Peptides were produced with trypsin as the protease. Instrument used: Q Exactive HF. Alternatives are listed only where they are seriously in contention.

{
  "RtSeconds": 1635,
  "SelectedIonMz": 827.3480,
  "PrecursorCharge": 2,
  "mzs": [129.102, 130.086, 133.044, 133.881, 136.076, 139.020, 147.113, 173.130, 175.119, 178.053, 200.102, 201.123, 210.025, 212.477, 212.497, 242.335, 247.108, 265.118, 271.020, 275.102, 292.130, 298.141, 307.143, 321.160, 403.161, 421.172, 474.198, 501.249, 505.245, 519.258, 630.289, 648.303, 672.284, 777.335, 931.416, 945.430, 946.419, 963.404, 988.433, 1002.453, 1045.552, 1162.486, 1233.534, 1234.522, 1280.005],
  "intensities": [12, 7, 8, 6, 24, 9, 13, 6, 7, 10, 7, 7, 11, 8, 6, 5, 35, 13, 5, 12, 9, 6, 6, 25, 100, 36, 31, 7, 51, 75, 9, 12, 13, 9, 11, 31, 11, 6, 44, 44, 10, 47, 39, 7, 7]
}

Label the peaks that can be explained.
147.113 [y1 +K], 321.160 [y2 +C(+71.04)], 519.258 [y4 +PT], 648.303 [y5 +E], 777.335 [y6 +E], 945.430 [y8 +PA], 1002.453 [y9 +G], 1162.486 [y10 +C(+57.02)], 1233.534 [y11 +A], 421.172 [b3 +EYQ], 129.102 [y1-H2O], 130.086 [y1-NH3], 501.249 [y4-H2O], 630.289 [y5-H2O], 672.284 [y12-H2O++], 275.102 [b2-H2O], 403.161 [b3-H2O], 474.198 [b4-H2O], 265.118 [a2], 200.102 [QA internal], 292.130 [YQ internal], 298.141 [PAE internal], 133.044 [imm. C(cam)], 136.076 [imm. Y]

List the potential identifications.
EYQAC(+57.02)GPAEEPTC(+71.04)K (90%)

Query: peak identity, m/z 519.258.
At m/z 519.258: y4, corresponding to the last 4 residues (PTCK), charge 1+.

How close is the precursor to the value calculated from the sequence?
Error in ppm: +0.2 (calculated m/z 827.3478).

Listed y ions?
y1, y2, y4, y5, y6, y8, y9, y10 and y11.

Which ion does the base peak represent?
The ion observed at m/z 403.161 is b3-H2O. It represents the first 3 residues (EYQ), charge 1+ after loss of water.